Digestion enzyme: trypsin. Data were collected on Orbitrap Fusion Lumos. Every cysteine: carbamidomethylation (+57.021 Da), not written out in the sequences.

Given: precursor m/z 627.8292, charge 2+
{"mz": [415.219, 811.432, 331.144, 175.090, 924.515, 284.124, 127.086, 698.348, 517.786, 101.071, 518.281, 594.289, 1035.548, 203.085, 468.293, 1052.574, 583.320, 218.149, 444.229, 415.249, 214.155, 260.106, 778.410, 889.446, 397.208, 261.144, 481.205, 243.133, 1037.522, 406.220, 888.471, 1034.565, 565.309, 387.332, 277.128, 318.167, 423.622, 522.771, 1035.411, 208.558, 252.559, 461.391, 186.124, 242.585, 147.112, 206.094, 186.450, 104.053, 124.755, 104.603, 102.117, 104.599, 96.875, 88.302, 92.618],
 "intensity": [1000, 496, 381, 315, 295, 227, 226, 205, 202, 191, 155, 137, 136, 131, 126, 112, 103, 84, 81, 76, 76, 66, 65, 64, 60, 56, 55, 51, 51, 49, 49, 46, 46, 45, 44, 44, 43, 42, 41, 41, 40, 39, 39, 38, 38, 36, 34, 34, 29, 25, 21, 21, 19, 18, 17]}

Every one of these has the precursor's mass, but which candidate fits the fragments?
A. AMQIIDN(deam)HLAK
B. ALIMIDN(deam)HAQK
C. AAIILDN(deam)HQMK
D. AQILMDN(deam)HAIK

Candidate A. A count of matched b and y ions gives 12 for A, 1 for B, 1 for C and 4 for D.

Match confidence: almost certain
Identified fragments: 101.071 Q immonium, 104.053 M immonium, 147.112 y1, 175.090 a2, 203.085 b2, 218.149 y2, 260.106 internal-MQ, 331.144 b3, 406.220 y7++, 444.229 b4, 468.293 y4, 481.205 internal-IDN(deam)H, 517.786 y9-H2O++, 518.281 y9-NH3++, 583.320 y5, 698.348 y6, 811.432 y7, 924.515 y8, 1034.565 y9-H2O, 1035.548 y9-NH3, 1052.574 y9